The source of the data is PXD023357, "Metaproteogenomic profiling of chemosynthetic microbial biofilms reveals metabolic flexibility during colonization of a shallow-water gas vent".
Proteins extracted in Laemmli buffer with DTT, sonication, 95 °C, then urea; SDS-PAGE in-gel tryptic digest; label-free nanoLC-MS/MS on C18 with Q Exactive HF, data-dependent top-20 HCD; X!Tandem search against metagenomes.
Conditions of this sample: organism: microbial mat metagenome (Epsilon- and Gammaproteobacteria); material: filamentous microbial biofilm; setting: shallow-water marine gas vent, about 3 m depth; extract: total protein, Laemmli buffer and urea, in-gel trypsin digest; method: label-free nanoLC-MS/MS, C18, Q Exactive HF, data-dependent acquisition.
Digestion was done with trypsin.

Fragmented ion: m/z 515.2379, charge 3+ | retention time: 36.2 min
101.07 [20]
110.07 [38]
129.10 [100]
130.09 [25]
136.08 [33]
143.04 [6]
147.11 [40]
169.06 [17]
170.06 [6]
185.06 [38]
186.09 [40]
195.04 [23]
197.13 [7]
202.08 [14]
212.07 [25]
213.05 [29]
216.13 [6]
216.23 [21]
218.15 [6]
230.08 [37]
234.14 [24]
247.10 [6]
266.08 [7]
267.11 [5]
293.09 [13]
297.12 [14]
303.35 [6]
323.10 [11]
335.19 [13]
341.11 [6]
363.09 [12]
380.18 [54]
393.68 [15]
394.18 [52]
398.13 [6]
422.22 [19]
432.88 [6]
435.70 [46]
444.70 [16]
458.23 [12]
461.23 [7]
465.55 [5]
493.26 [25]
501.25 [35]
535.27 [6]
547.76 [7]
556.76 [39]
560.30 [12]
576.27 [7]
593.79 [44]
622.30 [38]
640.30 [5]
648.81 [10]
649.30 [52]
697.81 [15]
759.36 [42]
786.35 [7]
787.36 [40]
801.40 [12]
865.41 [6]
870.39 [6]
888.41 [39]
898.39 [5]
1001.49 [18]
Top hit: DNQGQIEHEASTSK
ID confidence: 0.99
Formula: C61H98N20O27
Theoretical neutral mass: 1542.6910 Da
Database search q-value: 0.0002
Observed mass: 1542.692 Da
Stretches of unproven order: D1-N2, G4-Q5
Annotation:
101.07,immonium Q
110.07,immonium H
129.10,y1-H2O
130.09,y1-NH3
147.11,y1
186.09,QG internal
202.08,a2
212.07,b2-H2O
213.05,b2-NH3
216.13,y2-H2O
230.08,b2
234.14,y2
267.11,EH internal
335.19,y3
341.11,b3-NH3
380.18,y7 2+
398.13,b4-NH3
422.22,y4
435.70,y8-H2O 2+
444.70,y8 2+
493.26,y5
501.25,y9 2+
556.76,y10-NH3 2+
593.79,y11 2+
622.30,y6
648.81,y12-H2O 2+
649.30,y12-NH3 2+
759.36,y7
870.39,y8-H2O
888.41,y8
1001.49,y9